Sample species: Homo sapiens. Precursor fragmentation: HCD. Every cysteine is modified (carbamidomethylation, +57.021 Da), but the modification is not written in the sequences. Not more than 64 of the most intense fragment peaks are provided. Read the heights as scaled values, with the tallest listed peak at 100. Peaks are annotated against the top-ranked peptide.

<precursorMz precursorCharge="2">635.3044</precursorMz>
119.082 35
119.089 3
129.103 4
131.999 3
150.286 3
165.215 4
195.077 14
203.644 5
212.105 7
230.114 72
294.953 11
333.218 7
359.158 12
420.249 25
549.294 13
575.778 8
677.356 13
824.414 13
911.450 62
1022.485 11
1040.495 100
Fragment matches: 333.218 is y3 +SVK; 420.249 is y4 +S; 549.294 is y5 +E; 677.356 is y6 +Q; 824.414 is y7 +F; 911.450 is y8 +S; 1040.495 is y9 +E; 230.114 is b2 +TQ; 359.158 is b3 +E; 129.103 is y1-18; 1022.485 is y9-18; 575.778 is y10-18(2+); 212.105 is b2-18
Match: TQESFQESSVK
Match confidence: firm, 99%
Could also be: n/a
Mods: none | Monoisotopic mass: 1268.5885 Da | Share of listed intensity explained: 81% | Bond coverage: 7 of 10 | Protein: SUN domain-containing protein 2 (SUN2, Q9UH99) | Taxon: Homo sapiens